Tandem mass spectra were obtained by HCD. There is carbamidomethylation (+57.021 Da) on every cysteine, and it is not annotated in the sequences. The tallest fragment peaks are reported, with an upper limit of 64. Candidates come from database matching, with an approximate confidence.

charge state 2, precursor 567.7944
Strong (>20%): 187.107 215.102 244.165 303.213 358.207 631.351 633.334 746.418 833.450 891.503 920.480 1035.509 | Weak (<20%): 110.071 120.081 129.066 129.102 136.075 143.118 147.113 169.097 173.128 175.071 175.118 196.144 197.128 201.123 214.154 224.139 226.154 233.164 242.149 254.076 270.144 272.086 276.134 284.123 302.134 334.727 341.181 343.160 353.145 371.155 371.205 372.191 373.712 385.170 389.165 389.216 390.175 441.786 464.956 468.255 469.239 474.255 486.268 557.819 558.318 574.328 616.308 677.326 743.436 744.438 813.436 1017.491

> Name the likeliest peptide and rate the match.
* VDSSIFQNPK (0.99)

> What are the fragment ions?
147.113 y1, 244.165 y2, 358.207 y3, 486.268 y4, 633.334 y5, 746.418 y6, 373.712 y6 2+, 833.450 y7, 920.480 y8, 1035.509 y9, 215.102 b2, 302.134 b3, 389.165 b4, 129.102 y1-H2O, 226.154 y2-H2O, 341.181 y3-NH3, 468.255 y4-H2O, 469.239 y4-NH3, 616.308 y5-NH3, 1017.491 y9-H2O, 284.123 b3-H2O, 371.155 b4-H2O, 187.107 a2, 173.128 internal SI-CO, 175.071 internal SS, 201.123 internal SI, 276.134 internal FQ, 389.216 internal IFQ, 390.175 internal FQN, 120.081 Imm-F

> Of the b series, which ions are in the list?
b2, b3 and b4.